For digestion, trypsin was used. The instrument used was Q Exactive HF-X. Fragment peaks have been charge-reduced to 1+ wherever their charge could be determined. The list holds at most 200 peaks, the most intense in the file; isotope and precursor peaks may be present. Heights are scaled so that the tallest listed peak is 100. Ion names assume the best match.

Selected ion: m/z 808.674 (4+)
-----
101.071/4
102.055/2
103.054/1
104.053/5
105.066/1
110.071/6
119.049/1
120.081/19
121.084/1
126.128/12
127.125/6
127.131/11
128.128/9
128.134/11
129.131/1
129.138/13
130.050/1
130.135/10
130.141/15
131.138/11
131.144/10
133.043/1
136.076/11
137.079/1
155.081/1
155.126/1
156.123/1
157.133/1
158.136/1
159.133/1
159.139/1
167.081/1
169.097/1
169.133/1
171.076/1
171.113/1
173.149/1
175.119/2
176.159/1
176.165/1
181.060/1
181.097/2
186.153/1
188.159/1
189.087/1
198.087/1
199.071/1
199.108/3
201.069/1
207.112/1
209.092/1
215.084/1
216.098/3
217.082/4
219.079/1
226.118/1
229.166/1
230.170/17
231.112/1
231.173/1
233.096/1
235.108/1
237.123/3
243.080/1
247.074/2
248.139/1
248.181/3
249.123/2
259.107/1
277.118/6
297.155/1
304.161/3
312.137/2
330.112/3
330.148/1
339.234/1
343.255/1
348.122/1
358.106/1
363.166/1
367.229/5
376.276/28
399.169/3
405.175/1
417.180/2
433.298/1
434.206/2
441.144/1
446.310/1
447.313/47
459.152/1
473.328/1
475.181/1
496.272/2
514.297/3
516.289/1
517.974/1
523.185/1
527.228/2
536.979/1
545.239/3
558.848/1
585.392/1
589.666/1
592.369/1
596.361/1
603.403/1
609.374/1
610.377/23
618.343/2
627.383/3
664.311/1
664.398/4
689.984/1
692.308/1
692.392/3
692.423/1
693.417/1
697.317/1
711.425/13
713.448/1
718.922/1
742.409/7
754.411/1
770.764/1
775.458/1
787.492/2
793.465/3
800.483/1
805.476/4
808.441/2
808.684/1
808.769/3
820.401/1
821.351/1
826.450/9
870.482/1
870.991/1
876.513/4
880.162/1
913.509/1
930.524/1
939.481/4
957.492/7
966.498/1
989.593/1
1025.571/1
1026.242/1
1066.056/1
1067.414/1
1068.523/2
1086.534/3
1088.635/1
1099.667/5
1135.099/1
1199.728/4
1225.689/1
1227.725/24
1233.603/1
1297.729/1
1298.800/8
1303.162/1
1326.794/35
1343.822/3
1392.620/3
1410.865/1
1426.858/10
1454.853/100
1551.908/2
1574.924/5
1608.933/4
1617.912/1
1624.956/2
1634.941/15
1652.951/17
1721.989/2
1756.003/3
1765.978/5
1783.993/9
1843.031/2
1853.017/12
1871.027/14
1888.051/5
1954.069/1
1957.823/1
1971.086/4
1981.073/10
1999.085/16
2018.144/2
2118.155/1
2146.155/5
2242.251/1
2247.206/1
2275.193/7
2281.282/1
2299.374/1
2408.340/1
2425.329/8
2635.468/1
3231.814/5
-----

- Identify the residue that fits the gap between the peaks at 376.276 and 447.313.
  Gap of 71.037 observed, consistent with residue mass 71.037 for alanine (A).

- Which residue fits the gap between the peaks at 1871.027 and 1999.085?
  Peak-to-peak difference 128.058; matches glutamine (Q), residue mass 128.059.

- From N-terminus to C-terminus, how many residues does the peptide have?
  21 residues in total.

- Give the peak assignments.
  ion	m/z
y1 +K[+229.1629]	376.28
y2 +A	447.31
y3 +Y	610.38
y4 +T	711.43
y5 +D	826.45
y6 +M	957.49
y7 +E	1086.53
y8 +F	1233.60
y18(2+)	1303.16
b1 +[+229.1629]-H	367.23
b2 +F	514.30
b3 +I	627.38
b4 +D	742.41
b5 +K[+229.1629]	1099.67
b6 +Q	1227.73
b7 +V	1326.79
b8 +Q	1454.85
b9 +P	1551.91
b9(3+)	517.97
b10 +T	1652.95
b11 +M	1783.99
b12 +S	1871.03
b13 +Q	1999.09
b14 +F	2146.16
b15 +E	2275.19
y3-H2O	592.37
y4-H2O	693.42
y6-H2O	939.48
y7-H2O	1068.52
b3-H2O	609.37
b8-H2O(2+)	718.92
b10-H2O	1634.94
b11-H2O	1765.98
b12-H2O	1853.02
b13-H2O	1981.07
a1	339.23
a6	1199.73
a7	1298.80
a8	1426.86
a10	1624.96
a11	1756.00
a12	1843.03
a13	1971.09
a14	2118.16
a15	2247.21
int PT-CO	171.11
int PT-H2O	181.10
int DT-CO	189.09
int SQ-H2O	198.09
int DT-H2O	199.07
int PT	199.11
int MS-H2O	201.07
int YA-CO	207.11
int TM-H2O	215.08
int SQ	216.10
int DT	217.08
int MS	219.08
int QP	226.12
int TM	233.10
int YA	235.11
int MD	247.07
int FE-CO	249.12
int FE-H2O	259.11
int FE	277.12
int PTM-H2O	312.14
int MDT-H2O	330.11
int PTM	330.15
int MDT	348.12
int SQF	363.17
int QFE	405.18
int PTMS	417.18
int FEMD	523.19
int PTMSQ	545.24
int K[+229.1629]QV	585.39
int PTMSQF	692.31
int K[+229.1629]QVQ	713.45
Q immonium	101.07
E immonium	102.06
M immonium	104.05
H immonium	110.07
F immonium	120.08
Y immonium	136.08
tag ion	230.17
reporter ion	126.13
reporter ion	127.13
reporter ion	127.13
reporter ion	128.13
reporter ion	128.13
reporter ion	129.13
reporter ion	129.14
reporter ion	130.14
reporter ion	130.14
reporter ion	131.14
reporter ion	131.14
F immonium iso1	121.08
Y immonium iso1	137.08
tag ion iso1	231.17

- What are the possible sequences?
  1. [+229.1629]-HFIDK[+229.1629]QVQPTMSQFEMDTYAK[+229.1629] - 0.99